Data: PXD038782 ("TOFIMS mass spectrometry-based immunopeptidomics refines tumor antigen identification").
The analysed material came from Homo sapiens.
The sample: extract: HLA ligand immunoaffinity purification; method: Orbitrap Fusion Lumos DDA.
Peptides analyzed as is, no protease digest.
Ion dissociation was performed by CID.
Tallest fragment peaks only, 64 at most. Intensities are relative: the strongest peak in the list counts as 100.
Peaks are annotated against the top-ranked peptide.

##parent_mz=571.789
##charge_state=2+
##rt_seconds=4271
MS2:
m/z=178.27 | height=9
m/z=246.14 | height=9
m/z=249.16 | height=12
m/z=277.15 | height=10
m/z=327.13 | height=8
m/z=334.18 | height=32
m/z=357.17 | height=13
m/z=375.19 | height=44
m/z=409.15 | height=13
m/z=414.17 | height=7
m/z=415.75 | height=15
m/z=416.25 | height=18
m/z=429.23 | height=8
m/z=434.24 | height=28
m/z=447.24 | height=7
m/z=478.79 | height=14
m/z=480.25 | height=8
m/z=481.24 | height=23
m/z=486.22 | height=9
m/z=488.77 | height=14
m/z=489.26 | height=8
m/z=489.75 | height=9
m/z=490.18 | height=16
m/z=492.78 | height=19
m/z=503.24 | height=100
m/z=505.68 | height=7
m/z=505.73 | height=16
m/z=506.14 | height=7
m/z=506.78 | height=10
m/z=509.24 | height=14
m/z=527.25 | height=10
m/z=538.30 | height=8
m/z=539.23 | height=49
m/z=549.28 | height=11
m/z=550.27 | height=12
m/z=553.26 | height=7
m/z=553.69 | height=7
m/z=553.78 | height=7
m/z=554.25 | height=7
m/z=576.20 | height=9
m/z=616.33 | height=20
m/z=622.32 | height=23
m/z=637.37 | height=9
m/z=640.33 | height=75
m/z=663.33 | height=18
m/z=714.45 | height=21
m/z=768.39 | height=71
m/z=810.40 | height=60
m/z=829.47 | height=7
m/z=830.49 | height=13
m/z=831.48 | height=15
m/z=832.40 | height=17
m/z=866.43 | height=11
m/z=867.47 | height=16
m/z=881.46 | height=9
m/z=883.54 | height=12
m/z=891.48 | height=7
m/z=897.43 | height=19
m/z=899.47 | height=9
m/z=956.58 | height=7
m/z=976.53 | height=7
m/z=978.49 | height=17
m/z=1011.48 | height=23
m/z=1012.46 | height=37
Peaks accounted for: 246.14 [y2 +NL], 375.19 [y3 +E], 503.24 [y4 +Q], 616.33 [y5 +L], 327.13 [b2 +YY], 414.17 [b3 +S], 527.25 [b4 +L], 640.33 [b5 +L], 768.39 [b6 +Q], 897.43 [b7 +E], 1011.48 [b8 +N], 357.17 [y3-H2O], 486.22 [y4-NH3], 509.24 [b4-H2O], 622.32 [b5-H2O]
Possible sequences:
  YYSLLQENL: almost certain
Bond coverage: 7 of 8
Protein match: Cyclin-G1 (CCNG1, P51959)
Species: Homo sapiens
Measured neutral mass: 1141.563 Da
Residues whose order the peaks leave open: none